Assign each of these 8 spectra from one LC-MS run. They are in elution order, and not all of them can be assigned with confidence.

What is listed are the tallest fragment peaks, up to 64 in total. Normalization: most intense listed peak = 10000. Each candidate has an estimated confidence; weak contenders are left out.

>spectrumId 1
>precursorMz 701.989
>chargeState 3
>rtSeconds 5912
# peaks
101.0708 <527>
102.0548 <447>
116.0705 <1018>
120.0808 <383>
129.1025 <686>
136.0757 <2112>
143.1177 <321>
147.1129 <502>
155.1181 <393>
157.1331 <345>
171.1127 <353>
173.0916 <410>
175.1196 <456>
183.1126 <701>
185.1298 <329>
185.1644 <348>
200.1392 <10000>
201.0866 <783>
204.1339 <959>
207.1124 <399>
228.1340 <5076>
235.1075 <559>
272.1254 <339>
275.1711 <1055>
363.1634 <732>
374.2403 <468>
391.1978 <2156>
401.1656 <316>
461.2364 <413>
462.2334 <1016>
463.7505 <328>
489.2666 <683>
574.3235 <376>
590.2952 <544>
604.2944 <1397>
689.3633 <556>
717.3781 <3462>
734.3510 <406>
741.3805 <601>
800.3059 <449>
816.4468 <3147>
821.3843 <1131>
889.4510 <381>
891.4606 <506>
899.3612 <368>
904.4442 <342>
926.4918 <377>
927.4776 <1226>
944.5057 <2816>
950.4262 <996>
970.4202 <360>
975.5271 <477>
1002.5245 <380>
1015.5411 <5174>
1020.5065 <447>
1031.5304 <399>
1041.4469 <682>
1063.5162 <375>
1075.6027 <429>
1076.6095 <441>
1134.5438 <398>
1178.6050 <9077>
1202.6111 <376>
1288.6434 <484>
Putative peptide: VDGD[-18.0106]SESQVAAIESC[+57.0215]IADGAK
Estimated confidence: outside chance, 15%
Also possible: VDGDSES[-18.0106]QVAAIESC[+57.0215]IADGAK - outside chance, 10%; VDGDS[-18.0106]ESQVAAIESC[+57.0215]IADGAK - outside chance, 10%; VDGDSE[-18.0106]SQVAAIESC[+57.0215]IADGAK - outside chance, 5%
These differ only in where the modification sits.
Ions assigned under the best match: 101.0708 [immonium Q] | 102.0548 [immonium E] | 129.1025 [y1-H2O] | 147.1129 [y1] | 200.1392 [y2-H2O] | 272.1254 [b3] | 275.1711 [y3] | 461.2364 [y5] | 574.3235 [y6] | 734.3510 [y7] | 800.3059 [b8] | 821.3843 [y8] | 899.3612 [b9] | 950.4262 [y9] | 970.4202 [b10] | 1041.4469 [b11] | 1063.5162 [y10] | 1134.5438 [y11]

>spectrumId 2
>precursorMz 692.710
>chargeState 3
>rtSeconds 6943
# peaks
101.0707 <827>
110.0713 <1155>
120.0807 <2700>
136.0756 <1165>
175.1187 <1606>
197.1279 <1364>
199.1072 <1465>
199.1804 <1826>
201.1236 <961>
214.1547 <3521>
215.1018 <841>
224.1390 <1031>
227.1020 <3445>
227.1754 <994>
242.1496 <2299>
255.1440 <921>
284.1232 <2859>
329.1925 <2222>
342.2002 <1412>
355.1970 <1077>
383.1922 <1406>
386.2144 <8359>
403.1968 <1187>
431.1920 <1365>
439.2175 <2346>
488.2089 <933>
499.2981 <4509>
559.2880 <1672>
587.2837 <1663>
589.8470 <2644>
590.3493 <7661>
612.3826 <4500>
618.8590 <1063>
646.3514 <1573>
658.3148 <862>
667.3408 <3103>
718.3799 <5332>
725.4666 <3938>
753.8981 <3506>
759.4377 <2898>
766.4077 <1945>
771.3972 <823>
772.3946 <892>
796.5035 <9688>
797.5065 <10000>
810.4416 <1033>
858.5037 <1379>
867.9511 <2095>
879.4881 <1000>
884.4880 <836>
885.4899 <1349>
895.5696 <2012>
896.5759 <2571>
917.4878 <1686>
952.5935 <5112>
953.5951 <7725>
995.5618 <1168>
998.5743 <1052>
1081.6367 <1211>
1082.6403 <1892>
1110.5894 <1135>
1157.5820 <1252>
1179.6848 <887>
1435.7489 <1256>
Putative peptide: QLVDIAPEVDHVLTEAAVR as its M+1 isotope
Estimated confidence: secure, 99%
Ions assigned: 101.0707 [a1] | 110.0713 [immonium H] | 175.1187 [y1] | 214.1547 [a2] | 224.1390 [b2-H2O] | 242.1496 [b2] | 439.2175 [b4-NH3] | 646.3514 [y6] | 718.3799 [y13²⁺] | 753.8981 [y14²⁺] | 759.4377 [y7] | 810.4416 [y15²⁺] | 858.5037 [y8] | 867.9511 [y16²⁺] | 917.4878 [y17²⁺] | 995.5618 [y9] | 1110.5894 [y10] | 1435.7489 [y13]

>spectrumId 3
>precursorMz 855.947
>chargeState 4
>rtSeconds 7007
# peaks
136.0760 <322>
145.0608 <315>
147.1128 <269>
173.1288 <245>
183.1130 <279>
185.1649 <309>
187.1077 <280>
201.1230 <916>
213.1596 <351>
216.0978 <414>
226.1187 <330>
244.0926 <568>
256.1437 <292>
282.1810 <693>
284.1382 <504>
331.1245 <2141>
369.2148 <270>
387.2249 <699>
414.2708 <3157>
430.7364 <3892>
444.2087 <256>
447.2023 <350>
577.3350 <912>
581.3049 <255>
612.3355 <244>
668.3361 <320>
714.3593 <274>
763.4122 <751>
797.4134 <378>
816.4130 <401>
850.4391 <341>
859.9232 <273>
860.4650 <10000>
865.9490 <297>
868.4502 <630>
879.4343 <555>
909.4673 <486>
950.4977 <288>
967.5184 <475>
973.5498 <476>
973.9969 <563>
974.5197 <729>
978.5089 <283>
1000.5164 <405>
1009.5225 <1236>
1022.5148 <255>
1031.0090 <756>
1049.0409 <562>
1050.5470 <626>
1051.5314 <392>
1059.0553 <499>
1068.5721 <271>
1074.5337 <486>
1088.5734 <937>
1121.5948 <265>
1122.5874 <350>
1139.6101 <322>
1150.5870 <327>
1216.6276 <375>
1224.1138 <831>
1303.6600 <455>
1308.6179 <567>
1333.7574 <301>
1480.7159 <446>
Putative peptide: VTVSPQGQAVTAPLHPYAEAVSGADIPWYPGLK as its M+1 isotope
Estimated confidence: secure, 99%
Ions assigned: 136.0760 [immonium Y] | 145.0608 [internal SG] | 147.1128 [y1] | 173.1288 [a2] | 183.1130 [b2-H2O] | 187.1077 [internal VS] | 201.1230 [b2] | 216.0978 [internal SGA] | 226.1187 [internal PQ] | 244.0926 [internal GAD] | 256.1437 [internal PW-CO] | 282.1810 [b3-H2O] | 284.1382 [internal PW] | 331.1245 [internal SGAD] | 369.2148 [b4-H2O] | 387.2249 [b4] | 414.2708 [y4] | 430.7364 [y7²⁺] | 447.2023 [internal PWY] | 577.3350 [y5] | 581.3049 [internal PQGQAV] | 612.3355 [b6] | 714.3593 [internal PWYPGL] | 763.4122 [y6] | 797.4134 [b8] | 850.4391 [b9-H2O] | 860.4650 [y7] | 868.4502 [b9] | 950.4977 [b10-NH3] | 967.5184 [b10] | 973.5498 [y8] | 973.9969 [b19²⁺] | 1000.5164 [b20-H2O²⁺] | 1009.5225 [b20²⁺] | 1050.5470 [b11-H2O] | 1051.5314 [b11-NH3] | 1059.0553 [b21²⁺] | 1068.5721 [b11] | 1088.5734 [y9] | 1121.5948 [b12-H2O] | 1122.5874 [b12-NH3] | 1139.6101 [b12] | 1216.6276 [y11] | 1224.1138 [b25²⁺] | 1303.6600 [y12]

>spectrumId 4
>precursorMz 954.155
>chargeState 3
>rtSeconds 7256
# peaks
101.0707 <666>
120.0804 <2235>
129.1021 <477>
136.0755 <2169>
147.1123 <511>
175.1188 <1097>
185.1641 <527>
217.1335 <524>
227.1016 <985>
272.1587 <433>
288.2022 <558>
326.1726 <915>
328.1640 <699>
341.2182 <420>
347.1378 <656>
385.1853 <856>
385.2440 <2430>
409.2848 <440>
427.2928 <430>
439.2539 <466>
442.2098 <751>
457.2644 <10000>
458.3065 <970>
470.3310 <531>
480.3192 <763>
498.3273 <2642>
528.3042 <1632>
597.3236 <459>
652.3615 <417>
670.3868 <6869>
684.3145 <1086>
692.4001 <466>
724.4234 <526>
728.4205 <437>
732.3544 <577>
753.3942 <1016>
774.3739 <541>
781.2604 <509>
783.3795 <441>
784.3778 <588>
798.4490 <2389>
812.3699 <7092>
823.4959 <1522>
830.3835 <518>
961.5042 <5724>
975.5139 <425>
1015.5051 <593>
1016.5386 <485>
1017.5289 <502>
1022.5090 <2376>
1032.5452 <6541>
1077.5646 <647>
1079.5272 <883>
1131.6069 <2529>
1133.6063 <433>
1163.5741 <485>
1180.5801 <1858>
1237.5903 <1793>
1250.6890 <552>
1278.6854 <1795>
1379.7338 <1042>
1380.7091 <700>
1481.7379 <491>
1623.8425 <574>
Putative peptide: M[+15.9949]AQLNQQPLGT[-18.0106]GPFTFVAYQPDAVIR
Estimated confidence: outside chance, 35%
Ions assigned: 101.0707 [immonium Q] | 120.0804 [immonium F] | 136.0755 [immonium Y] | 175.1188 [y1] | 288.2022 [y2] | 347.1378 [b3] | 385.1853 [internal T[-18.0106]GPF] | 442.2098 [b4-H2O] | 458.3065 [y4] | 670.3868 [y6] | 684.3145 [b6-H2O] | 798.4490 [y7] | 812.3699 [b7-H2O] | 830.3835 [b7] | 961.5042 [y8] | 1015.5051 [y9-NH3] | 1022.5090 [b9-H2O] | 1032.5452 [y9] | 1079.5272 [b10-H2O] | 1131.6069 [y10] | 1180.5801 [b11] | 1237.5903 [b12] | 1278.6854 [y11] | 1379.7338 [y12] | 1481.7379 [b14] | 1623.8425 [y14]

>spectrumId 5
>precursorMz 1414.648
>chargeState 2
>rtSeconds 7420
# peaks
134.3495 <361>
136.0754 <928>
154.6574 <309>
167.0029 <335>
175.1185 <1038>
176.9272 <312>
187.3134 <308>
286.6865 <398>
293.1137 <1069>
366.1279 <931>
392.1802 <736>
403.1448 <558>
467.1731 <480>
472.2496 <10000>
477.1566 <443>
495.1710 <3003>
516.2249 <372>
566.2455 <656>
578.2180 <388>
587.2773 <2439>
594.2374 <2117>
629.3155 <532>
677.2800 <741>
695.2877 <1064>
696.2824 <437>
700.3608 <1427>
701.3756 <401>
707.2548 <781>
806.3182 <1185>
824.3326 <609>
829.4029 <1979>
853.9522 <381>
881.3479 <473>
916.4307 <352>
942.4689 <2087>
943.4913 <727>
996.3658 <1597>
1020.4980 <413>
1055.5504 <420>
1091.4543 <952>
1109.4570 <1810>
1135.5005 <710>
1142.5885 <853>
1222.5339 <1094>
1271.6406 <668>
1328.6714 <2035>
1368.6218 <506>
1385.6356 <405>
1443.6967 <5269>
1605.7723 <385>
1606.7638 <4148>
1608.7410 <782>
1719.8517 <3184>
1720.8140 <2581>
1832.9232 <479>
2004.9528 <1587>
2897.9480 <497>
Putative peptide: SDYEVTEGDILYN[+0.9840]GESILELDPAER
Estimated confidence: secure, 99%
Ions assigned: 136.0754 [immonium Y] | 175.1185 [y1] | 293.1137 [internal YE] | 366.1279 [b3] | 392.1802 [internal YEV] | 403.1448 [internal TEGD] | 467.1731 [a4] | 472.2496 [y4] | 477.1566 [b4-H2O] | 495.1710 [b4] | 566.2455 [a5] | 587.2773 [y5] | 594.2374 [b5] | 677.2800 [b6-H2O] | 695.2877 [b6] | 700.3608 [y6] | 806.3182 [b7-H2O] | 824.3326 [b7] | 829.4029 [y7] | 881.3479 [b8] | 996.3658 [b9] | 1091.4543 [b10-H2O] | 1109.4570 [b10] | 1142.5885 [y10] | 1222.5339 [b11] | 1271.6406 [y11] | 1328.6714 [y12] | 1443.6967 [y13] | 1606.7638 [y14] | 1719.8517 [y15] | 1832.9232 [y16] | 2004.9528 [y18]

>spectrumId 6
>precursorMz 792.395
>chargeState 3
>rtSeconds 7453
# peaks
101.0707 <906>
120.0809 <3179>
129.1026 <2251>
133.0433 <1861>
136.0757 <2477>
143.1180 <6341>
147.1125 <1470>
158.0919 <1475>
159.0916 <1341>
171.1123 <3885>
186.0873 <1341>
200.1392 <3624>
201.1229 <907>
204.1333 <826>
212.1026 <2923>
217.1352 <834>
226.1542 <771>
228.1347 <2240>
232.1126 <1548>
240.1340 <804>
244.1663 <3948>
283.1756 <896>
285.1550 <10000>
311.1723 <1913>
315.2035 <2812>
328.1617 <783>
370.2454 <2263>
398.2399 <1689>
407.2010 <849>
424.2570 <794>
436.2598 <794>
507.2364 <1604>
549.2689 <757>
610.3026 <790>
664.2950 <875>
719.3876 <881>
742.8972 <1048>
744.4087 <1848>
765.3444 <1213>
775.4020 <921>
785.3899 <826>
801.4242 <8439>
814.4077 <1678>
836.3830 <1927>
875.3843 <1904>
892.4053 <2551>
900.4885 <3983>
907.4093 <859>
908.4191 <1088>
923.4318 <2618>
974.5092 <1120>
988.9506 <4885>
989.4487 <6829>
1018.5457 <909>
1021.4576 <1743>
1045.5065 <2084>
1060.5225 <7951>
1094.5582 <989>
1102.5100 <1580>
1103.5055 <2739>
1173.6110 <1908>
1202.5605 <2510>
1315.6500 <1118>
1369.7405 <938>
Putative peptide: NAN[+0.9840]DYLSLPNVIC[+57.0215]VGGSWVAPK
Estimated confidence: probable, 85%
Also possible: N[+0.9840]ANDYLSLPNVIC[+57.0215]VGGSWVAPK - outside chance, 5%
These differ only in where the modification sits.
Ions assigned under the best match: 129.1026 [y1-H2O] | 133.0433 [immonium C(cam)] | 136.0757 [immonium Y] | 143.1180 [internal VA-CO] | 147.1125 [y1] | 158.0919 [a2] | 159.0916 [immonium W] | 171.1123 [internal VA] | 186.0873 [b2] | 201.1229 [internal LS] | 212.1026 [internal PN] | 226.1542 [y2-H2O] | 244.1663 [y2] | 311.1723 [internal PNV] | 315.2035 [y3] | 424.2570 [internal LPNV] | 744.4087 [y7] | 801.4242 [y8] | 875.3843 [b8-NH3] | 892.4053 [b8] | 900.4885 [y9] | 989.4487 [b9] | 1060.5225 [y10] | 1103.5055 [b10] | 1173.6110 [y11] | 1202.5605 [b11] | 1315.6500 [b12]

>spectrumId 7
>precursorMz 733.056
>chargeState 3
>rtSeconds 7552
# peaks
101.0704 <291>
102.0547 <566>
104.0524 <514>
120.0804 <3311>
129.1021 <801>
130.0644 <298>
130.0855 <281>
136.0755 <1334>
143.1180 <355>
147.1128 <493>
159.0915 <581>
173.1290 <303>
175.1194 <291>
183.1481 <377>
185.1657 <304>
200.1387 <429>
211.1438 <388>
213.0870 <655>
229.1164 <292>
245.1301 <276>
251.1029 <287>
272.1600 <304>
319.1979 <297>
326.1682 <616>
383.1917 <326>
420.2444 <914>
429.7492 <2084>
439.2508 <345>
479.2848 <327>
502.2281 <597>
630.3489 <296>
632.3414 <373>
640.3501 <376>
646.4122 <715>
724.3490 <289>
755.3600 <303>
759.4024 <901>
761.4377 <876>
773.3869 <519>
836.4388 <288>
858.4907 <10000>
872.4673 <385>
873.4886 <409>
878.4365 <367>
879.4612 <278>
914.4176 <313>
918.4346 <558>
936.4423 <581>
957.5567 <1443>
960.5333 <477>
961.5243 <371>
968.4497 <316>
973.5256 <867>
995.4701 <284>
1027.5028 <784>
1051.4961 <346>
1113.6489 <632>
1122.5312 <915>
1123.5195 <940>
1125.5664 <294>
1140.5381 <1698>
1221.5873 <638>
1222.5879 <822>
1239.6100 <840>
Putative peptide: LGTPFAADYFGVVPDLITTAK as its M+1 isotope
Estimated confidence: secure, 99%
Ions assigned: 120.0804 [immonium F] | 129.1021 [y1-H2O] | 130.0855 [y1-NH3] | 136.0755 [immonium Y] | 143.1180 [a2] | 147.1128 [y1] | 200.1387 [y2-H2O] | 213.0870 [internal PD] | 229.1164 [internal DL] | 245.1301 [internal PF] | 272.1600 [b3] | 319.1979 [y3] | 326.1682 [internal PDL] | 420.2444 [y4] | 429.7492 [y8²⁺] | 439.2508 [internal PDLI] | 479.2848 [y9²⁺] | 502.2281 [internal PFAAD] | 640.3501 [b7-H2O] | 646.4122 [y6] | 761.4377 [y7] | 773.3869 [b8] | 858.4907 [y8] | 918.4346 [b9-H2O] | 936.4423 [b9] | 957.5567 [y9] | 1113.6489 [y11] | 1122.5312 [b11-H2O] | 1140.5381 [b11] | 1221.5873 [b12-H2O] | 1222.5879 [b12-H2O iso1] | 1239.6100 [b12]

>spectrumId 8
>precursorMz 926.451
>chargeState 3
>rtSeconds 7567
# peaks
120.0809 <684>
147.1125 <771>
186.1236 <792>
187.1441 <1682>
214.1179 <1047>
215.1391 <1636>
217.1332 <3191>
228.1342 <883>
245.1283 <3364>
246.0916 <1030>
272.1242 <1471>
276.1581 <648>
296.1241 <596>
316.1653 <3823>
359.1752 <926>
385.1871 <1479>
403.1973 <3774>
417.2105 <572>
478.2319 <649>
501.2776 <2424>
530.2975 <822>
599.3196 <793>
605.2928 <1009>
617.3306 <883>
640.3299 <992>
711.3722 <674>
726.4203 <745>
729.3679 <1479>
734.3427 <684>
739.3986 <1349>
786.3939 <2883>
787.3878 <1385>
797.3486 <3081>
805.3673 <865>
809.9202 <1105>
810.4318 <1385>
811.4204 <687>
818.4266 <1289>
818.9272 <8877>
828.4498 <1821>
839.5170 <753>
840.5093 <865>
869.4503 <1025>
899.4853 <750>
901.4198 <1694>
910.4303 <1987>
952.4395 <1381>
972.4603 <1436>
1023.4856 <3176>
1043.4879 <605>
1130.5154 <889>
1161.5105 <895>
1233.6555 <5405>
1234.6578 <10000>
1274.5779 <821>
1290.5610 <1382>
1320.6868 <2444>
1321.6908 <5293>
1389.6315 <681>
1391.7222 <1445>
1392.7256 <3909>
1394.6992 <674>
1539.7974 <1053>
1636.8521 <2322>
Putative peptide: ETNNLKSLDGGTINSAINENVNDSTR as its M+1 isotope
Estimated confidence: outside chance, 15%
Also possible: MTSPEQHDRM[+15.9949]ANAIRFLAMDAVEK - outside chance, 10%
More than one peptide fits the precursor and some of the fragments.
Ions assigned under the best match: 403.1973 [y7²⁺] | 478.2319 [y4] | 729.3679 [b14²⁺] | 787.3878 [b7] | 805.3673 [y7] | 1043.4879 [b20²⁺]

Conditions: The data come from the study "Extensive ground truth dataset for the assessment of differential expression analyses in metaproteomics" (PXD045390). The digest was prepared with trypsin. Instrument: Orbitrap Exploris 480, HCD.